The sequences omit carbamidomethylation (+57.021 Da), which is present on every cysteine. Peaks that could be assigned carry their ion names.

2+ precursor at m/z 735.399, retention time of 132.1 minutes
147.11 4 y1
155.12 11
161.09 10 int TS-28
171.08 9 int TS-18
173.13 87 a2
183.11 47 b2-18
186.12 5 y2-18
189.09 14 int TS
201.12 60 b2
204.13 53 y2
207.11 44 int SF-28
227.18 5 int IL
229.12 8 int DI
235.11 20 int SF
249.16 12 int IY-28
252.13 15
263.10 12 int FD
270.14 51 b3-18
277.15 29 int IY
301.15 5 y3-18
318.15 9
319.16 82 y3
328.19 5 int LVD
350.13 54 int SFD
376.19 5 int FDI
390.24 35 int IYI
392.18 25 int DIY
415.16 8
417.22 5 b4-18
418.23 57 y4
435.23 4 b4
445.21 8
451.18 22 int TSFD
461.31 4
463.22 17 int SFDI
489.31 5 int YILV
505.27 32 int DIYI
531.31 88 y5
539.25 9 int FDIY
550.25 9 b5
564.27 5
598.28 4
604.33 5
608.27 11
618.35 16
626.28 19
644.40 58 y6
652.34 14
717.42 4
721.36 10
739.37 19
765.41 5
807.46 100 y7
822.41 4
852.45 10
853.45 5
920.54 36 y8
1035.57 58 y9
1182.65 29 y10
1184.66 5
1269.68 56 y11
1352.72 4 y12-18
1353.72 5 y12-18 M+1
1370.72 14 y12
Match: VTSFDIYILVDGK
Confidence: confident, 99%
Other contenders: none close
PTMs: none
Formula: C69H108N14O21
Theoretical neutral mass: 1468.7813 Da
Matched intensity: 87%
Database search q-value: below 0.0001
Source protein: HD family phosphohydrolase (B9G79_07580, A0A1Z3N7M0)
Species: Bdellovibrio bacteriovorus
Stretches of unproven order: none

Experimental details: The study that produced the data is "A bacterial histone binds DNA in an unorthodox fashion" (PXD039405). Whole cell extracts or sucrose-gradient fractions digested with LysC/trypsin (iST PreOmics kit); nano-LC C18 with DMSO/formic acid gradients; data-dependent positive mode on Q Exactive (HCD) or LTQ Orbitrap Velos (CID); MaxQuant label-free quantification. Recorded for this sample: organism: Bdellovibrio bacteriovorus; material: cells; extract: whole cell extract; method: Q Exactive, HCD, 120 min gradient. enzyme=trypsin. Fragmentation: HCD.